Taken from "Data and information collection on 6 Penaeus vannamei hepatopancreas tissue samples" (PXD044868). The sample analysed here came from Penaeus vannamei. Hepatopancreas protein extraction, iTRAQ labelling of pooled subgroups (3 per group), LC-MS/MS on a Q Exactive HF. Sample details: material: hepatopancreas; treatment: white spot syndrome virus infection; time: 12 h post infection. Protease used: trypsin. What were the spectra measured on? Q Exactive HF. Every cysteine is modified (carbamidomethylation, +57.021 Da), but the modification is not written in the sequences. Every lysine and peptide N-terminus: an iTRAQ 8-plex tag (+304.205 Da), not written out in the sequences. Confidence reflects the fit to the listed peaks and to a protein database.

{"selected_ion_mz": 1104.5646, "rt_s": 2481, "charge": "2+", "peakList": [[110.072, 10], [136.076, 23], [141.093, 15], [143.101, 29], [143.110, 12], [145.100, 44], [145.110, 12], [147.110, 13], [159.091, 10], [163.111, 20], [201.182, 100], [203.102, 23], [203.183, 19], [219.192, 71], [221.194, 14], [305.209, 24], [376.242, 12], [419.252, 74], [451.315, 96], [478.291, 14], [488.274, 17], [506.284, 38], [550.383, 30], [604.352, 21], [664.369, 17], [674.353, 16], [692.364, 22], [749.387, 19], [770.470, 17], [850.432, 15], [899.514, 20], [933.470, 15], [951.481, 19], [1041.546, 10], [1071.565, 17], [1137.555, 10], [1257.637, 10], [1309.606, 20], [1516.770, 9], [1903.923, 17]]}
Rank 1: NSWGTTWGDEGYVK
ID confidence: confident
Elemental formula: C86[13C]14H146N24[15N]2O30 | Monoisotopic mass: 2207.1109 Da | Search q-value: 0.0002 | Protein: Cathepsin L (C7M84_020038, A0A423SD78) | Protein's organism: Penaeus vannamei
Ion assignments: 451.32 -> y(1), 550.38 -> y(2), 770.47 -> y(4), 899.51 -> y(5), 1071.57 -> y(7), 1257.64 -> y(8), 1516.77 -> y(11), 419.25 -> b(1), 506.28 -> b(2), 692.36 -> b(3), 749.39 -> b(4), 850.43 -> b(5), 951.48 -> b(6), 1137.56 -> b(7), 1309.61 -> b(9), 488.27 -> b(2)-H2O, 674.35 -> b(3)-H2O, 933.47 -> b(6)-H2O, 478.29 -> a(2), 664.37 -> a(3), 203.10 -> TT internal, 136.08 -> immonium Y, 159.09 -> immonium W, 305.21 -> whole tag